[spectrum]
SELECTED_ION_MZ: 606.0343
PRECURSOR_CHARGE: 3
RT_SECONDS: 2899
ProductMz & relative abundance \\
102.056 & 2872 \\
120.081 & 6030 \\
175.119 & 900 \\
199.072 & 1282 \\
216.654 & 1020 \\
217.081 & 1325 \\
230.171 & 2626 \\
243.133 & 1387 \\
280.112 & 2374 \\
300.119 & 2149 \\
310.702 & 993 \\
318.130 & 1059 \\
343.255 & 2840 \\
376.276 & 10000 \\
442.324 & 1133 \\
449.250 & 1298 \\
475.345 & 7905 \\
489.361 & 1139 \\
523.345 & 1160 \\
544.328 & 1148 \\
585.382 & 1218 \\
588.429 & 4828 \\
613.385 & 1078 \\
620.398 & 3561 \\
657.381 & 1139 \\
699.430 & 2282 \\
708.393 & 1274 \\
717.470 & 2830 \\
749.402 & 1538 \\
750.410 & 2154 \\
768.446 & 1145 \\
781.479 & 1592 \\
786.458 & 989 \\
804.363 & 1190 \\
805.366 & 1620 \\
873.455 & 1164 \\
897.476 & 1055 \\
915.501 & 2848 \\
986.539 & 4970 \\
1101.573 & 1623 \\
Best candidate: (+229.16)-ILENSEALELVK(+229.16) - high, 99%
Monoisotopic mass: 1815.0759 Da
Error: +2.8 ppm
Matched intensity: 57%
Bond coverage: 10 of 11
From protein: Gamma-enolase (Eno2, P07323)
Organism: Rattus norvegicus
Measured neutral mass: 1815.081 Da
Order taken from the database: L2-E3
Peak labels:
376.276	y1
475.345	y2
588.429	y3
717.470	y4
343.255	b1
585.382	b3
699.430	b4
786.458	b5
915.501	b6
986.539	b7
768.446	b5-H2O
199.072	SE-H2O internal
217.081	SE internal
243.133	LE internal
102.056	imm E
230.171	intact tag

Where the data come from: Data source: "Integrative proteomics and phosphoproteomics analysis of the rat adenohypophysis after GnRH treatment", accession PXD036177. The sample was sourced from Rattus norvegicus. The sample: material: adenohypophysis; multiplexed conditions: negative control and GnRH (gonadorelin) treated. The proteins had been digested by trypsin. Acquisition details: instrument Q Exactive HF, fragmentation HCD.